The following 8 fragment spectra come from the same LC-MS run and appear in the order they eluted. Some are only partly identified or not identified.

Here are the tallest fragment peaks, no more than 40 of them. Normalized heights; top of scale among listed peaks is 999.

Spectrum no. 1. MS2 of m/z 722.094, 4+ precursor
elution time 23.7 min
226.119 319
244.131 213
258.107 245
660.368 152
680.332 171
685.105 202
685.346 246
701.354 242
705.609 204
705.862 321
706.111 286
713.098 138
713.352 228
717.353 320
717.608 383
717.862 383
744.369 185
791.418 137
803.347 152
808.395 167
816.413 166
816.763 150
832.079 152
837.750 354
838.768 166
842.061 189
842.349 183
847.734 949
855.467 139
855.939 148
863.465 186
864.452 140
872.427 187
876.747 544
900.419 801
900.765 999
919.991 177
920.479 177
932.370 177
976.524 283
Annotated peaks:
ion	m/z
y11(2+)	680.332
y12(2+)	744.369
y13(2+)	808.395
y14(2+)	872.427
y20(3+)	847.734
y21(3+)	876.747
y22(3+)	900.419
b3	258.107
Leading candidate: GEASPQRTWEQQQEVVSRNRNEQE
Certainty: 90%
Other candidates: n/a

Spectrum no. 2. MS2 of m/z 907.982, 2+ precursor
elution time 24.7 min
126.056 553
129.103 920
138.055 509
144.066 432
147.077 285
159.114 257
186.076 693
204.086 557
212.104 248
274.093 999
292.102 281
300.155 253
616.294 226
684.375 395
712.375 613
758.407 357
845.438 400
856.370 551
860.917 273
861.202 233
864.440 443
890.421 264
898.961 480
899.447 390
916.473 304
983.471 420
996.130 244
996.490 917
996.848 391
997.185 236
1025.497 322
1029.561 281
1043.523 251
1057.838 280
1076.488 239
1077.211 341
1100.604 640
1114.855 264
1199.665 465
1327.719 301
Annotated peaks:
ion	m/z
y8	845.438
y9	916.473
y10	1029.561
y11	1100.604
y12	1199.665
y13	1327.719
b5	616.294
y9-NH3	899.447
precursor-H2O(2+)	898.961
Leading candidate: ETEKQVALAQGRAETLA
Certainty: 90%
Other candidates: n/a

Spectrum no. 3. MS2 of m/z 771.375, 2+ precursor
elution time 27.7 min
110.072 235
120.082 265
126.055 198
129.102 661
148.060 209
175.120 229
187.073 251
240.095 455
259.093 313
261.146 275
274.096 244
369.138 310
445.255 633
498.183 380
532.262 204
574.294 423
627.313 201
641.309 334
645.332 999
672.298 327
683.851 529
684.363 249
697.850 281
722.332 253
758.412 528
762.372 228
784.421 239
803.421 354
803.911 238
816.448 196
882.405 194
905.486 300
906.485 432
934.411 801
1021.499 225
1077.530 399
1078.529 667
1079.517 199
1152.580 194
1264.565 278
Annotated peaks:
ion	m/z
y1	148.060
y2	261.146
y5	532.262
y7	816.448
b2	240.095
b3	369.138
b4	498.183
b7	882.405
b10	1152.580
b11(2+)	641.309
b12(2+)	697.850
b11-NH3	1264.565
precursor-H2O(2+)	762.372
Leading candidate: [Gln->pyro-Glu]-QQEELDRKAAELE
Certainty: 99%
Other candidates: n/a

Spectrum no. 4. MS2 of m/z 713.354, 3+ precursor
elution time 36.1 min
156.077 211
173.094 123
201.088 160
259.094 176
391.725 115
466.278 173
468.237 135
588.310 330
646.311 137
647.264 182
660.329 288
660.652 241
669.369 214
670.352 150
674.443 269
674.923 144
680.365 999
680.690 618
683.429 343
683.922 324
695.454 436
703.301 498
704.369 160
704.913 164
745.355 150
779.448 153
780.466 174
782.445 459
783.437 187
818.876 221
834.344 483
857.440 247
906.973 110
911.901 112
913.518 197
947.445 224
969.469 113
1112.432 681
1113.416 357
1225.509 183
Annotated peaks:
ion	m/z
y8	913.518
b7	703.301
b8	834.344
b10	1112.432
b11	1225.509
b16(2+)	911.901
b17(2+)	947.445
Leading candidate: STRGDADMYDLPKKEDALL
Certainty: 90%
Other candidates: n/a

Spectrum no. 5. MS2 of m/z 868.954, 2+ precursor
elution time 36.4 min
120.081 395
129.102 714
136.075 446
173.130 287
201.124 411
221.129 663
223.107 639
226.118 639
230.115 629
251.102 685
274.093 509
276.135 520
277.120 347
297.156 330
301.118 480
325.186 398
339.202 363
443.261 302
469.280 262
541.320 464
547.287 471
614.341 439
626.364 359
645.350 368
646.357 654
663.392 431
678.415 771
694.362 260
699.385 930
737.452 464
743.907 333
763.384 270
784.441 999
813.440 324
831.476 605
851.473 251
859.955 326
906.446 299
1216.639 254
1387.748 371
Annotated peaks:
ion	m/z
y8	906.446
b2	226.118
b3	339.202
b6	663.392
b8	831.476
y2-H2O	276.135
y2-NH3	277.120
b5-NH3	547.287
b6-NH3	646.357
precursor-H2O(2+)	859.955
int PAQ	297.156
int PQV	325.186
immonium F	120.081
Leading candidate: QPLPQVPAPAQSQTQF
Certainty: 90%
Other candidates: n/a

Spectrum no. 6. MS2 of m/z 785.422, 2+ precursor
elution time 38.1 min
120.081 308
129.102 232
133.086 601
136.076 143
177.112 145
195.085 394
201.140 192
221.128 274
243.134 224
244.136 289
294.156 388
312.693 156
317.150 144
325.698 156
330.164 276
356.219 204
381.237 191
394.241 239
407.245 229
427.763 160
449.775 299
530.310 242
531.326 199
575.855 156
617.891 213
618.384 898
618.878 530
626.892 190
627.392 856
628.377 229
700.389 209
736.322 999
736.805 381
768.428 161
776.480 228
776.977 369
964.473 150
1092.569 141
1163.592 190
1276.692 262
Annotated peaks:
ion	m/z
y8	964.473
y9	1092.569
y10	1163.592
y11	1276.692
b2	195.085
b3	294.156
b4	407.245
immonium F	120.081
Leading candidate: GHVLAKELEAFREA
Certainty: 90%
Other candidates: n/a

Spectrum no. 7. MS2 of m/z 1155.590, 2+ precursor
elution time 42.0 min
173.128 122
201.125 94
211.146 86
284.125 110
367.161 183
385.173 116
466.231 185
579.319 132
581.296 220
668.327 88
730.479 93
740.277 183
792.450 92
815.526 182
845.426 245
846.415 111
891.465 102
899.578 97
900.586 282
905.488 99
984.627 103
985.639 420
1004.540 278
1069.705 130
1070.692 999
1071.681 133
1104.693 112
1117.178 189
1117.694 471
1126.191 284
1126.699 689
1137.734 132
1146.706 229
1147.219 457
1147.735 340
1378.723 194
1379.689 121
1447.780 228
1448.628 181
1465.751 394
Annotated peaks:
ion	m/z
y8	845.426
b2	211.146
b6	579.319
b9	905.488
b10	1004.540
b14	1378.723
b15	1465.751
Leading candidate: LPPGVDPTQVSSSLSPEGTLTVE
Certainty: 90%
Other candidates: n/a

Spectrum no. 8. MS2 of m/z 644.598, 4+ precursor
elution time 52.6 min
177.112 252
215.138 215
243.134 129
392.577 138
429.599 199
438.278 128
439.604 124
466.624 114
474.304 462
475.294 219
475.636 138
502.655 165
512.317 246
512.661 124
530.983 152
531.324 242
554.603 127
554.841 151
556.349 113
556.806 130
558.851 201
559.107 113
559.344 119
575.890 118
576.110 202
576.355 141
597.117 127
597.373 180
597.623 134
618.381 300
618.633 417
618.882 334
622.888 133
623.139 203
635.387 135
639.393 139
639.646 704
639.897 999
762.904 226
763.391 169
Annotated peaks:
ion	m/z
y13(2+)	762.904
b2	243.134
a2	215.138
Leading candidate: LESFKVSFLSALEEYTKKLNTQ
Certainty: 60%
Other candidates: n/a

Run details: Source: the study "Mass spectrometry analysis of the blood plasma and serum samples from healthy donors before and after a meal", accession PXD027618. Sample species: Homo sapiens. Serum mixed with guanidine hydrochloride; peptides separated from proteins by 10 kDa ultrafiltration; desalted on C18 SPE; nano-LC-MS/MS on Q Exactive HF, label-free. The samples were not digested with a protease. Acquired on Q Exactive HF.